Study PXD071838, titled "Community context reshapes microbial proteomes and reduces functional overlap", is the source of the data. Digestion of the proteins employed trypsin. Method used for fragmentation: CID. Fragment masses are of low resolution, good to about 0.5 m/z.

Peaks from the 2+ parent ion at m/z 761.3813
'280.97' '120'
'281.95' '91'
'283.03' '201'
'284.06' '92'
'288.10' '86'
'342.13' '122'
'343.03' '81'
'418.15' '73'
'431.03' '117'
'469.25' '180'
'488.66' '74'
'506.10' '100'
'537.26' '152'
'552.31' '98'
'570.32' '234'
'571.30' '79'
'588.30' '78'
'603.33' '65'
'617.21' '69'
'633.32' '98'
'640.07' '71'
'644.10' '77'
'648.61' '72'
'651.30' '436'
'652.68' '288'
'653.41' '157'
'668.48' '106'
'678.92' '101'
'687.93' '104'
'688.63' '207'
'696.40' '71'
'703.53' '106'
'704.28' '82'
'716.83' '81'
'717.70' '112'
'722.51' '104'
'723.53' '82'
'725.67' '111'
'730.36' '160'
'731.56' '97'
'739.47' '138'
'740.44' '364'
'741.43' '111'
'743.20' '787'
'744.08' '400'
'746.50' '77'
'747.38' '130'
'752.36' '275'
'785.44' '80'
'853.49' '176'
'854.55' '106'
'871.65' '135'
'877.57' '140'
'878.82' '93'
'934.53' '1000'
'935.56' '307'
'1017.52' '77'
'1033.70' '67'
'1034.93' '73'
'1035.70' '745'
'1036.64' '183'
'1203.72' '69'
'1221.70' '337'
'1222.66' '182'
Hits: {"AGATWTGIINTDSSK": 0.99}
Mods: none
Formula: C65H104N18O24
Calculated mass: 1520.7471 Da
Mass error: +0.6 ppm
Matched intensity: 53%
Backbone bonds with an ion: 6 of 14
Observed mass: 1520.748 Da
Fragment annotation: y4-H2O at 418.15, b5-H2O at 469.25, y5 at 537.26, b6-H2O at 570.32, b6-H2O isotope at 571.30, b6 at 588.30, y6-H2O at 633.32, y6 at 651.30, b8-H2O at 740.44, b8-H2O isotope at 741.43, y7-H2O at 746.50, y7-NH3 at 747.38, precursor-H2O++ at 752.36, b9-H2O at 853.49, b9-H2O isotope at 854.55, b9 at 871.65, y8 at 877.57, y9 at 934.53, y9 isotope at 935.56, y10-H2O at 1017.52, y10 at 1035.70, y10 isotope at 1036.64, y11-H2O at 1203.72, y11 at 1221.70, y11 isotope at 1222.66